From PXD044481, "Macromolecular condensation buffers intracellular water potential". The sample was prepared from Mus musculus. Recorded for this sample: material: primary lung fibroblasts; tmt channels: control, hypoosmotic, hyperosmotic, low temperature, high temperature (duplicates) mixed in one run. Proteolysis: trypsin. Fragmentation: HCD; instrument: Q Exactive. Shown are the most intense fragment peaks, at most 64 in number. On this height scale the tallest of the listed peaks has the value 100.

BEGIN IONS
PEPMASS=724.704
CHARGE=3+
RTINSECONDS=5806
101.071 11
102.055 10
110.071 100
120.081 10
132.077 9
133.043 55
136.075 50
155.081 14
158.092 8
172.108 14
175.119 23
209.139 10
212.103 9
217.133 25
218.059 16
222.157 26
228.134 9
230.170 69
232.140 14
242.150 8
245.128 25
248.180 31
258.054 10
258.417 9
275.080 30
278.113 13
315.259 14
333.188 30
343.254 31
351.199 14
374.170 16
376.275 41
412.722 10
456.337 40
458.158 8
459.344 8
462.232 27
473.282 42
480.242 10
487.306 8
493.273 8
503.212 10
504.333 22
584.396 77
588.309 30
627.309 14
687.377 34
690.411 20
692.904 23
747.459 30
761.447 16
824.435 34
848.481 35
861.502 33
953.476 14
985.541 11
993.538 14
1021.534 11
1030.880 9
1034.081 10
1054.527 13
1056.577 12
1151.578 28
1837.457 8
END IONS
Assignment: [+229.1629]-LLQYNC[+57.0215]PTEHVDLQGR
Estimated probability: 99%
Alternatives: none in contention
Modifications: a TMT 6/10/11-plex tag on the N-terminus and carbamidomethylation on C6
Molecular formula: C91[13C]4H151N26[15N]O29S
Theoretical neutral mass: 2171.0996 Da
Bond coverage: 14 of 15
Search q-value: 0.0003
Species: Mus musculus
Annotated peaks:
101.07 imm. Q
102.06 imm. E
110.07 imm. H
133.04 imm. C(cam)
136.08 imm. Y
158.09 y1-NH3
175.12 y1
230.17 tag ion
232.14 y2
242.15 LQ internal
275.08 NC[+57.0215] internal
278.11 YN internal
315.26 a1
343.25 b1
412.72 y7++
456.34 b2
473.28 y4
584.40 b3
588.31 y5
687.38 y6
747.46 b4
824.44 y7
861.50 b5
953.48 y8
993.54 a6
1021.53 b6
1054.53 y9
1151.58 y10